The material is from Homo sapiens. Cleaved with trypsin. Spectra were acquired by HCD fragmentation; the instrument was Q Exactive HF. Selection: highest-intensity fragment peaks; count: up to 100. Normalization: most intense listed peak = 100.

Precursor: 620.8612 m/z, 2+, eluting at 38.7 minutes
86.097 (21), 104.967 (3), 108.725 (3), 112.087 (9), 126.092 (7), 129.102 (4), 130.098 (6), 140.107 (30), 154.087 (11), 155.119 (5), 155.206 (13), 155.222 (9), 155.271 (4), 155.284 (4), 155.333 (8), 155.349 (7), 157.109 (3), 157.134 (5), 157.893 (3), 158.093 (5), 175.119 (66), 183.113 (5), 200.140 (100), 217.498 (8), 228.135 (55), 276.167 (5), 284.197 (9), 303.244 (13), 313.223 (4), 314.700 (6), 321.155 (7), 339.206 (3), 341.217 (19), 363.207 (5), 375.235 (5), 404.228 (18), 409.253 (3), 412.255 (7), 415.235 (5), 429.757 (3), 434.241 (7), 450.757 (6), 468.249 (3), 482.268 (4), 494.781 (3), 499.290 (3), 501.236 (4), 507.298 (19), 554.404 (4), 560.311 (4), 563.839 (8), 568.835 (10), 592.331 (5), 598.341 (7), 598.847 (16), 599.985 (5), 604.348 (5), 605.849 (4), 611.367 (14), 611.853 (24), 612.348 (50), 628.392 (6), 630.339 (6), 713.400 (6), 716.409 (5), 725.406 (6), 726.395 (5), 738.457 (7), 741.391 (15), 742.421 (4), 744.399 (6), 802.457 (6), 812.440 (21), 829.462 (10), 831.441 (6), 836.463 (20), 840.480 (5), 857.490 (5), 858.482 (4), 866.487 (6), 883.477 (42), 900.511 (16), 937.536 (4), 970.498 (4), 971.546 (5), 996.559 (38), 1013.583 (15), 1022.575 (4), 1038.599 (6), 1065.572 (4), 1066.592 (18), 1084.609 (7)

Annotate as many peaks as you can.
y1+ +R	175.12
y2+ +T	276.17
y3+ +V	375.24
y5+ +PR	628.39
y5++	314.70
y6+ +N	742.42
y7+ +S	829.46
y7++	415.24
y8+ +A	900.51
y8++	450.76
y9+ +L	1013.58
y9++	507.30
y10++ +I	563.84
b2+ +NI	228.14
b3+ +L	341.22
b4+ +A	412.26
b5+ +S	499.29
b8+ +NPR	866.49
b10+ +VT	1066.59
y1-H2O+	157.11
y1-NH3+	158.09
y5-NH3+	611.37
y6-NH3+	725.41
y6-NH3++	363.21
y7-NH3+	812.44
y8-NH3+	883.48
y9-NH3+	996.56
b5-NH3+	482.27
a2+	200.14
a3+	313.22
precursor-H2O++	611.85
precursor-NH3++	612.35
imm(L/I)	86.10
imm(R-NH3)	112.09

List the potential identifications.
* NILASNPRVTR (confidence 99%)

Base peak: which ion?
m/z: 200.140 | Ion: a2+ | Description: the first 2 residues (NI), charge 1+, minus CO

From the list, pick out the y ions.
y1, y2, y3, y5, y6, y7, y8, y9 and y10.

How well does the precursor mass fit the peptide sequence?
The m/z should be 620.8597 in theory, so the error is +2.5 ppm.